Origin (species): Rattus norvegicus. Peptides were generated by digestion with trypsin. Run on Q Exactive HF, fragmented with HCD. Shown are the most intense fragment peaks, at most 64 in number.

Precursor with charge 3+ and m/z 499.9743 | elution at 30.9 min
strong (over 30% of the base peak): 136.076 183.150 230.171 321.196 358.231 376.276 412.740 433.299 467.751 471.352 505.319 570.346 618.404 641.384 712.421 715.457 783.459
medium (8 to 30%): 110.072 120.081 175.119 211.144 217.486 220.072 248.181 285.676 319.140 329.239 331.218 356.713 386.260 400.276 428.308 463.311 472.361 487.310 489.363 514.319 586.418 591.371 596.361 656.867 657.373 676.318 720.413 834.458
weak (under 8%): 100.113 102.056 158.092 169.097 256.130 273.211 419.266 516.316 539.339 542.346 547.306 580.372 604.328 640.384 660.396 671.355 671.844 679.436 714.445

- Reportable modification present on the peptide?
  Reportable modification: yes; a TMT 6/10/11-plex tag on the N-terminus and a TMT 6/10/11-plex tag on K11.

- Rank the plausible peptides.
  {"[TMT6plex]-TPAAAAAPLEK[TMT6plex]": "99%"}

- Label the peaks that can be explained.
  y1+ 376.276
y2+ 505.319
y3+ 618.404
y4+ 715.457
y4++ 358.231
b1+ 331.218
b4+ 570.346
b5+ 641.384
b6+ 712.421
b7+ 783.459
y2-H2O+ 487.310
a2+ 400.276
internal PA 169.097
internal PL-CO 183.150
internal PL 211.144
imm E 102.056
cleaved tag 230.171
Likely also present: [TMT6plex]-VVYENAYGK[TMT6plex] [z=3] - b2+ 428.308, y2+ 433.299, b3+ 591.371, y3+ 596.361, b4+ 720.413, b5+ 834.458